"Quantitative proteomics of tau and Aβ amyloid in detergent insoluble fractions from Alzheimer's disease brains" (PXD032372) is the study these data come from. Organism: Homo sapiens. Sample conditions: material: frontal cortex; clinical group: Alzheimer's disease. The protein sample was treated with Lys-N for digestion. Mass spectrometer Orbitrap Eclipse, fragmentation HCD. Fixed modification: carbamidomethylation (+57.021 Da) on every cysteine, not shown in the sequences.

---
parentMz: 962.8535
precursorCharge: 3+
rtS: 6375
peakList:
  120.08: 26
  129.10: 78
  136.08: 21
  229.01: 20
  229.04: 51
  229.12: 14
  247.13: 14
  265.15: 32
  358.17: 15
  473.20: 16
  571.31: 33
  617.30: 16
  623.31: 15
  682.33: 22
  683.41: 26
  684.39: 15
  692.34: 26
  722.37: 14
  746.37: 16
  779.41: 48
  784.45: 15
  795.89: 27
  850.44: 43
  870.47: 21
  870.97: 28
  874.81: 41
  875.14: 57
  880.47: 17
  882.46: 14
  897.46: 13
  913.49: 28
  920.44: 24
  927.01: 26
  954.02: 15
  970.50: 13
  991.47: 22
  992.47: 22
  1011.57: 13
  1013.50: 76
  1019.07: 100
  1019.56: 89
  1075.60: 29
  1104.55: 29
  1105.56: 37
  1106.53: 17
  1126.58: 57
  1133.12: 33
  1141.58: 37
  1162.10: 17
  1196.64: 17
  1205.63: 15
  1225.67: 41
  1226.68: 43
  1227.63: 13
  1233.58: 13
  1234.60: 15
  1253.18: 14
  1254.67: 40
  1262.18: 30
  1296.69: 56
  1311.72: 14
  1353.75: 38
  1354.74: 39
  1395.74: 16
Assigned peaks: [(265.15, "y2 +VF"), (850.44, "y8"), (882.46, "y24+++"), (683.41, "b6"), (784.45, "b7 +T"), (913.49, "b8 +E"), (1141.58, "b10 +NN"), (571.31, "b10++"), (1254.67, "b11 +I"), (1353.75, "b12 +V"), (870.47, "b15++ +KEE"), (927.01, "b16++ +L"), (1019.07, "b18++ +AL"), (1075.60, "b19++ +L"), (1133.12, "b20++ +D"), (1262.18, "b23++ +GSN"), (1311.72, "b24++ +V"), (954.02, "b17-NH3++"), (1196.64, "b22-NH3++"), (1253.18, "b23-H2O++"), (1226.68, "a11"), (358.17, "internal GSNV"), (120.08, "imm. F"), (870.97, "b15++ 13C")]
Suggested sequence: KLEAQLTENNIVKEELALLDGSNVVF
P(correct): 99%
Molecular formula: C128H212N32O43; Precursor error: +0.0 ppm; Backbone bonds with an ion: 14 of 25; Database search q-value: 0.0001; Protein: Prefoldin subunit 6 (PFDN6, O15212); Order taken from the database: K1-L2, E3-L6, K13-E15, A17-L18, G21-N23, V25-F26
Likely interfering peptide: KQGQYSPMAIEEQVAVIYAGVRGYLD (3+), giving y2 247.13, y5 623.31, b6 692.34, y7 779.41, b8 920.44, b9 991.47, b10 1104.55, y11 1225.67